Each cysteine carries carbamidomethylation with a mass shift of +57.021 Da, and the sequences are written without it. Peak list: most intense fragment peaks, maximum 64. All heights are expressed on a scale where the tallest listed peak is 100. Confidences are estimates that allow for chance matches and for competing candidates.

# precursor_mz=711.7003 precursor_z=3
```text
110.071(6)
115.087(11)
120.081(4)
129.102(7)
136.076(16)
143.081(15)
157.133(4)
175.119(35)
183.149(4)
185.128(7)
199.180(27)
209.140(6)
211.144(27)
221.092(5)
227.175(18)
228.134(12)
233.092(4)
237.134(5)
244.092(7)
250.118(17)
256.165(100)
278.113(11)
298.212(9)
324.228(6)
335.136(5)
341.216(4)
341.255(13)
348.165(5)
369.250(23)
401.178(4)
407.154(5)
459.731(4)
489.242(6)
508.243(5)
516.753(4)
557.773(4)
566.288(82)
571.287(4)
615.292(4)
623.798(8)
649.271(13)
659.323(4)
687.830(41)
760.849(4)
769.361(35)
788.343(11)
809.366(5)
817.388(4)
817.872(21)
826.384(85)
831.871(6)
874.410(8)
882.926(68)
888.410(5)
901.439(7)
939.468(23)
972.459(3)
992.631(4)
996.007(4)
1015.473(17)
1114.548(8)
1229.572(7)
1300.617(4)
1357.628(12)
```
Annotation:
* 115.087 = a_2
* 136.076 = imm(Y)
* 143.081 = b_2
* 157.133 = internal-AL-CO
* 175.119 = y_1
* 185.128 = internal-AL
* 199.180 = internal-LL-CO
* 221.092 = internal-YG
* 227.175 = internal-LL
* 228.134 = internal-IN
* 244.092 = internal-NE
* 250.118 = internal-NY-CO
* 256.165 = b_3
* 278.113 = internal-NY
* 298.212 = internal-ALL
* 335.136 = internal-NYG
* 341.216 = internal-LIN
* 341.255 = a_4
* 369.250 = b_4
* 401.178 = y_3-NH3
* 407.154 = internal-YGAD
* 459.731 = y_7 2+
* 489.242 = y_4
* 508.243 = y_8-NH3 2+
* 516.753 = y_8 2+
* 557.773 = y_9-NH3 2+
* 566.288 = y_9 2+
* 615.292 = y_10-NH3 2+
* 623.798 = y_10 2+
* 649.271 = y_5
* 659.323 = y_11 2+
* 687.830 = y_12 2+
* 760.849 = y_13-NH3 2+
* 769.361 = y_13 2+
* 788.343 = y_6-NH3
* 817.872 = y_14-NH3 2+
* 826.384 = y_14 2+
* 874.410 = y_15-NH3 2+
* 882.926 = y_15 2+
* 939.468 = y_16 2+
* 996.007 = y_17 2+
* 1015.473 = y_8-NH3
* 1114.548 = y_9-NH3
* 1229.572 = y_10-NH3
* 1300.617 = y_11-NH3
* 1357.628 = y_12-NH3
Peptide candidates:
1. AALLINYGADVNLRCANER [confident, 99%]
Formula: C90H149N29O29S; Error: -0.3 ppm; Order not fixed by the main ion series: L13-R14, A16-E18

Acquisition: The sample: run type: standard. Fragmentation method: HCD. Material: synthetic peptides.